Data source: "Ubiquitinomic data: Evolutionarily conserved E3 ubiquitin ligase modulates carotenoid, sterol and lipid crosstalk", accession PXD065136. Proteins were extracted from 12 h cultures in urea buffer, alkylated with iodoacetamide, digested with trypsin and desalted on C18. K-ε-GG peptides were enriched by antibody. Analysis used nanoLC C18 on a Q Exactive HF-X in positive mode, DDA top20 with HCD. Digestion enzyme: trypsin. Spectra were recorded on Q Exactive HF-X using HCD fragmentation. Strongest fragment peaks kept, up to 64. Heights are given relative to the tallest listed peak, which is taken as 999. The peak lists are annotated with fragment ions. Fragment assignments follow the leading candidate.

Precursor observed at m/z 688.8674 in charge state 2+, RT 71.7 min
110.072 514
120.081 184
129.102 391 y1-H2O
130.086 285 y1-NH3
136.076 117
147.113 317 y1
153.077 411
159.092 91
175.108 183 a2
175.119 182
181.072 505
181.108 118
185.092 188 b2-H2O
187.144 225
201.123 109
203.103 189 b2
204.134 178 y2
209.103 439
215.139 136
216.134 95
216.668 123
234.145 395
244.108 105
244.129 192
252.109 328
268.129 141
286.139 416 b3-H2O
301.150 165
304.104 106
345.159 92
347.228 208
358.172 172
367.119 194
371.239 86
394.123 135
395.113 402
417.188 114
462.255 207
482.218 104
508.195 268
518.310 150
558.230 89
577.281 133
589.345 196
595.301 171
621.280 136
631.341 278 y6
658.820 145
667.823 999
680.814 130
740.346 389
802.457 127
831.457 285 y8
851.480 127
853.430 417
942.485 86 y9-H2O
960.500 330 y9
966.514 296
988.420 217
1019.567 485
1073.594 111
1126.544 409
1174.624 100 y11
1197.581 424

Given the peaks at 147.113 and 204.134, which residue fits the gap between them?
The difference is 57.021, which corresponds to glycine (G), residue mass 57.021.

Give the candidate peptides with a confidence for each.
TTTIESLGEQIGK
Probability correct: 99%
Other possibilities: none in contention